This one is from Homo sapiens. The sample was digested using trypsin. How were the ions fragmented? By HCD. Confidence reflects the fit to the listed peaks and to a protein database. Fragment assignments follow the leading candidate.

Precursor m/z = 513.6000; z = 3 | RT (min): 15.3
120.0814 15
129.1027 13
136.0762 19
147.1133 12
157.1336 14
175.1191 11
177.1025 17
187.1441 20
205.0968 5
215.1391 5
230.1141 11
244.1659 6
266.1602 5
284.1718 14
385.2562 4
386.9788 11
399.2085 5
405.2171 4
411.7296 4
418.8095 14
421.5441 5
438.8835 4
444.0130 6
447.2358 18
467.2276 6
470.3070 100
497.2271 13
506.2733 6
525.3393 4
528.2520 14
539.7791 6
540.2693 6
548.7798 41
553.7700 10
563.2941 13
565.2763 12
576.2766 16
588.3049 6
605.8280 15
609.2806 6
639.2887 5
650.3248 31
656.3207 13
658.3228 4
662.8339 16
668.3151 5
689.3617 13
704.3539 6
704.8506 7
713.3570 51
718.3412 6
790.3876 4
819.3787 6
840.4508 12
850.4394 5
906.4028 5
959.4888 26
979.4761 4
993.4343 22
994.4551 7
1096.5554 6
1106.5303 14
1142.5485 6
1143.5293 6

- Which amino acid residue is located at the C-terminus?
  Lysine, i.e. K.

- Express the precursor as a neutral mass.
  Result 1537.778 Da; calc: (m/z − 1.00728) × 3.

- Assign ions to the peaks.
  y1 (147.1133); y2 (284.1718); y3 (447.2358); y4 (576.2766); y5 (689.3617); y8 (959.4888); y9 (1096.5554); y9²⁺ (548.7798); y11²⁺ (662.8339); y12²⁺ (713.3570); b2 (215.1391); b8 (850.4394); y1-H2O (129.1027); y2-H2O (266.1602); y9-NH3²⁺ (540.2693); y12-H2O²⁺ (704.3539); y12-NH3²⁺ (704.8506); a2 (187.1441); int. TDIH (467.2276); Imm-Y (136.0762)

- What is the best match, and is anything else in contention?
    LTDIHGNVLQ(+0.98)YHK - 90%

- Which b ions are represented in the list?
  b2 and b8.

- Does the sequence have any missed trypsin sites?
  Missed sites: 0.